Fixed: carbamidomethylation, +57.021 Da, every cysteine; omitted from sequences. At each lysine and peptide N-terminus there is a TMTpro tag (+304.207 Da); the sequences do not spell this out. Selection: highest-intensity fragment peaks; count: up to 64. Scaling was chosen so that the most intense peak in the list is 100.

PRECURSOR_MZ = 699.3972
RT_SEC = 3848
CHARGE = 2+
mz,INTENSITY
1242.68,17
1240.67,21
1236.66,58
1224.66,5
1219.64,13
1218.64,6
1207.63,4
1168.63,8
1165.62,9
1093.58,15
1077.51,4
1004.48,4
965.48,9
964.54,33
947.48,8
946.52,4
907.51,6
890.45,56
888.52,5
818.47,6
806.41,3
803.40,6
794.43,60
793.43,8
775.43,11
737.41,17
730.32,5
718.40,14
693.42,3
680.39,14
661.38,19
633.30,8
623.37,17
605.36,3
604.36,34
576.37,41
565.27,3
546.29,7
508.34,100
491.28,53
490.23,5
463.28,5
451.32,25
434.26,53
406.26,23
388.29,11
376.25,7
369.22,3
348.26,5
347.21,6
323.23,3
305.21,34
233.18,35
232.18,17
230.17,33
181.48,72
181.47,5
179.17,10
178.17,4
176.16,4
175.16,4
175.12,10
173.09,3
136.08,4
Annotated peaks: y1+ 451.32, y2+ 508.34, y3+ 623.37, y4+ 680.39, y5+ 737.41, y6+ 794.43, y7+ 907.51, y8+ 964.54, b1+ 434.26, b2+ 491.28, b3+ 604.36, b4+ 661.38, b5+ 718.40, b6+ 775.43, b7+ 890.45, b8+ 947.48, y3-H2O+ 605.36, a1+ 406.26, a2+ 463.28, a3+ 576.37, cleaved tag 305.21
Best match: EGIGGGN[Deamidated]GK - very strong
Modified residues: deamidation on N7; Monoisotopic mass: 1396.7807 Da; Error: -0.6 ppm; Explained intensity: 57%; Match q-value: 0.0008; From protein: ATP-dependent RNA helicase DDX42 (Ddx42, Q810A7); Species: Mus musculus; Order not shown by the fragments: none

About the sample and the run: Species listed for the study: Homo sapiens and Mus musculus. Experimental condition: run type: fraction series; material: hippocampus; tmt channels: wild type and Crbn knockout mice (4 each); fraction: 14. Proteins were proteolysed with trypsin. Run on Orbitrap Eclipse, fragmented with HCD.